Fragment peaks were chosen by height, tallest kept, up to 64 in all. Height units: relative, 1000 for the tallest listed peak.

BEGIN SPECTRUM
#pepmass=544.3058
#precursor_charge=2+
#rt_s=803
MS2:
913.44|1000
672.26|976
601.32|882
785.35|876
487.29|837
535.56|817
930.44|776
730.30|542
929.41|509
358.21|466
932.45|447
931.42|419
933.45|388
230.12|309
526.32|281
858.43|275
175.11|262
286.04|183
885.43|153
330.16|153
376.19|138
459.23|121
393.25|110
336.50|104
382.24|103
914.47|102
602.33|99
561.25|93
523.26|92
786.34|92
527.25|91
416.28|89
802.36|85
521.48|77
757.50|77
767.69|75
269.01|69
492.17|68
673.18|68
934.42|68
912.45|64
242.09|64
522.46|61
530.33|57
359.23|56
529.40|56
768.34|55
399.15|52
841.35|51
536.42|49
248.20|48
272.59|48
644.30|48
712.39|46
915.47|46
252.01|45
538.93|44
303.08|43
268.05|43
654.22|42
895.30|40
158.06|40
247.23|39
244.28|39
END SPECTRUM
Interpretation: [+229.1629]-QEGQLQR
Match probability: 0.99
Mods: a TMT 6/10/11-plex tag on the N-terminus
Chemical formula: C42[13C]4H79N14[15N]O15
Calculated monoisotopic mass: 1086.5985 Da
Precursor error: -1.3 ppm
Bond coverage: 6 of 6
From protein: Coiled-coil domain-containing protein 177 (Ccdc177, Q3UHB8)
Location: 492-498
Order not fixed by the main ion series: none
Peak identities: 158.06 = y1-NH3 | 175.11 = y1 | 272.59 = y4 2+ | 286.04 = y2-NH3 | 303.08 = y2 | 330.16 = a1 | 358.21 = b1 | 359.23 = b1 iso1 | 399.15 = y3-NH3 | 416.28 = y3 | 459.23 = a2 | 487.29 = b2 | 526.32 = b3-H2O or y4-H2O | 535.56 = p-H2O 2+ | 601.32 = y5 | 602.33 = y5 iso1 | 644.30 = a4 | 654.22 = b4-H2O | 672.26 = b4 | 673.18 = b4 iso1 | 712.39 = y6-H2O | 730.30 = y6 | 757.50 = a5 | 768.34 = b5-NH3 | 785.35 = b5 | 786.34 = b5 iso1 | 885.43 = a6 | 913.44 = b6 | 914.47 = b6 iso1

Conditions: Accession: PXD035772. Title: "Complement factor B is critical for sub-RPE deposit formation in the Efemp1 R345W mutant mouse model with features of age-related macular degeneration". The sample is from Mus musculus. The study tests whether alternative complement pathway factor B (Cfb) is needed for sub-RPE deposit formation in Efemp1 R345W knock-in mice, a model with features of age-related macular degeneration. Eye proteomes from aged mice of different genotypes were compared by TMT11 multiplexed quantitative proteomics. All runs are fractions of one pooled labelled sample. Peptides were produced with trypsin as the protease. Tandem mass spectra were obtained on Orbitrap Fusion Lumos by means of CID fragmentation. Low-resolution MS/MS; allow 0.5 m/z on fragment masses.